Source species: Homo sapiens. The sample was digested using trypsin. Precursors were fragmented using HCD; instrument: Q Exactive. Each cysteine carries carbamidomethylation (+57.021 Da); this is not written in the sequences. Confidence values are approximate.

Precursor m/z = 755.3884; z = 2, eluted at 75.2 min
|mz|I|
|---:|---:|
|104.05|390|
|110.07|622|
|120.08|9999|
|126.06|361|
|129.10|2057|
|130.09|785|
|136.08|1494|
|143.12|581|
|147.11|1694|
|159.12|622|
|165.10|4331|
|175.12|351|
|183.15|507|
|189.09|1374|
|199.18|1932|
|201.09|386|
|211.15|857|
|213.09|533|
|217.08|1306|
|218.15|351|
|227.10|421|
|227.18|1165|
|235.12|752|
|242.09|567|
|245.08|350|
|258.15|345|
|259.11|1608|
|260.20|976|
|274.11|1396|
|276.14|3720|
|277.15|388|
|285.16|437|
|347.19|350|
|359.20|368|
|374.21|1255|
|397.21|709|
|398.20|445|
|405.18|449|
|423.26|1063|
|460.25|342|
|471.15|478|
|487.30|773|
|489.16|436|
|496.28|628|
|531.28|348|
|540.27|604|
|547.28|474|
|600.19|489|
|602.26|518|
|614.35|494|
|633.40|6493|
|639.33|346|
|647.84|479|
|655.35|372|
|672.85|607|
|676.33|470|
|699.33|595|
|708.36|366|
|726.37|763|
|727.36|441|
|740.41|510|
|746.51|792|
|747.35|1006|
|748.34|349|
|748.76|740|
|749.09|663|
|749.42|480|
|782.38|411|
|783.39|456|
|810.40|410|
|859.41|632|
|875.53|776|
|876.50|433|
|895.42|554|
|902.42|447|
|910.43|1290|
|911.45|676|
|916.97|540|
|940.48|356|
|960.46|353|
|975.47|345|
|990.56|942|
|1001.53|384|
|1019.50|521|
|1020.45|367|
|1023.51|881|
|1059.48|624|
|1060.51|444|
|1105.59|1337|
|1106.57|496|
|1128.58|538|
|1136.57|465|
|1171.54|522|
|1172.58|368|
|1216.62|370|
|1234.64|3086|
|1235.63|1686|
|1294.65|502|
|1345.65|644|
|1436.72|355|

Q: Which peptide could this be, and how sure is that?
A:
  FQEDDEIPLYLK [99%]

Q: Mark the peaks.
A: 120.08: immonium F | 129.10: y1-H2O+ | 130.09: y1-NH3+ | 136.08: immonium Y | 147.11: y1+ | 259.11: b2-NH3+ | 260.20: y2+ | 276.14: b2+ | 374.21: int. PLY | 405.18: b3+ | 423.26: y3+ | 487.30: int. IPLY | 633.40: y5+ | 672.85: y11-H2O++ | 875.53: y7+ | 990.56: y8+ | 1105.59: y9+ | 1216.62: y10-H2O+ | 1234.64: y10+ | 1345.65: b11-H2O+

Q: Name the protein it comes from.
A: Cytochrome c oxidase subunit 7A2, mitochondrial (COX7A2, P14406), residues 35 to 46.

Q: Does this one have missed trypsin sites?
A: None were missed.

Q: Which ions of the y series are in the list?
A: y1, y2, y3, y5, y7, y8, y9 and y10.

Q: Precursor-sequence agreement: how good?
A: The deviation from the calculated m/z of 755.3772 is +14.8 ppm.